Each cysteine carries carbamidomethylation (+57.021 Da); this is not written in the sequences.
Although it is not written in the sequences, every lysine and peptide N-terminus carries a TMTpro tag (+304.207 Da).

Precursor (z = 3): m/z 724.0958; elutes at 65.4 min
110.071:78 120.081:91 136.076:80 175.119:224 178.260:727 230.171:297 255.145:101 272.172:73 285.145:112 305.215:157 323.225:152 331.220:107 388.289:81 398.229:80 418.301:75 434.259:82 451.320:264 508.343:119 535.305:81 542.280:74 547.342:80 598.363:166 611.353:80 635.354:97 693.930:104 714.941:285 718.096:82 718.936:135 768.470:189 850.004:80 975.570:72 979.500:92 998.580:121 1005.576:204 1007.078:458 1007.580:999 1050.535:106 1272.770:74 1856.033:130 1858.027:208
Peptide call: ETVKELQVYISPR 99%
PTMs: only the fixed ones
Elemental formula: C86[13C]14H166N20[15N]4O28
Calculated monoisotopic mass: 2169.2654 Da
Error: +0.1 ppm
Explained intensity: 26%
Cleavages seen: 8 of 12
Observed mass: 2169.266 Da
Order not fixed by the main ion series: V3-E5, L6-Q7, I10-S11
Fragment assignments: y1+ 175.119, y2+ 272.172, y5+ 635.354, y8+ 975.570, b1+ 434.259, b2+ 535.305, b5++ 598.363, b7++ 718.936, b8++ 768.470, b9++ 850.004, b12++ 998.580, y2-NH3+ 255.145, precursor-H2O+++ 718.096, Imm-Y 136.076, tag ion 305.215

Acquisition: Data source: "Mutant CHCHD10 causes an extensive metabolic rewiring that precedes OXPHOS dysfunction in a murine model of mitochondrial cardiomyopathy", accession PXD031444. Taxonomy: Mus musculus. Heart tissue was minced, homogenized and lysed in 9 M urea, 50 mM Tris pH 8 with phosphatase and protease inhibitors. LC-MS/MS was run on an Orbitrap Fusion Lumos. Sample details: material: heart. Digest: trypsin. Acquisition: HCD on Orbitrap Fusion Lumos.